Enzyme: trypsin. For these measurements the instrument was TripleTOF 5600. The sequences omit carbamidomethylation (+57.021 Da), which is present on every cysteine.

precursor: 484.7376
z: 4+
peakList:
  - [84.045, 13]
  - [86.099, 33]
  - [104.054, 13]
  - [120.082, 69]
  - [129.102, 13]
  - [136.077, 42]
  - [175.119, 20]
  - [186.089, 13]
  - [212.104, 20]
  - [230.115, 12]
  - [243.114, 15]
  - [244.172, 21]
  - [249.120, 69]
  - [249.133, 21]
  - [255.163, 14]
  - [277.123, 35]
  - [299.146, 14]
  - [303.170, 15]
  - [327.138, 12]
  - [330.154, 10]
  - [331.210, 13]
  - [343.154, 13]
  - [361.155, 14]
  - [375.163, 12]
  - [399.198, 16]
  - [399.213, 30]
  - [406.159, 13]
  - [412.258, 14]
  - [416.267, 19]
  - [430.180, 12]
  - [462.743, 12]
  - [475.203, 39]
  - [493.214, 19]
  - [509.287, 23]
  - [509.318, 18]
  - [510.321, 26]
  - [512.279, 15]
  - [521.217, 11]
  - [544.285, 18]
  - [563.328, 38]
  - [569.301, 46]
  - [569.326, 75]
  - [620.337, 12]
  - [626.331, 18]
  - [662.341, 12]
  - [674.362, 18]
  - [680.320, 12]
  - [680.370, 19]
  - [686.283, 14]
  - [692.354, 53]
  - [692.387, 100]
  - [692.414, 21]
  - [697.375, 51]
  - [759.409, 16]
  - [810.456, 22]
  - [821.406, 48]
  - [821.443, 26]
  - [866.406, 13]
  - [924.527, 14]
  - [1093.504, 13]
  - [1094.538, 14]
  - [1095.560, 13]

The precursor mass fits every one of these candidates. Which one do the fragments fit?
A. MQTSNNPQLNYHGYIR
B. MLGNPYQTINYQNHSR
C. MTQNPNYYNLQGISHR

Best fit: C

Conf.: 0.99
Assigned peaks:
569.326	y5
697.375	y6
136.077	immonium Y
475.203	b4
86.099	immonium L/I
399.213	y3
810.456	y7
175.119	y1
544.285	y9^2
361.155	b3
412.258	int LQGI
686.283	b6
104.054	immonium M
84.045	immonium Q-NH3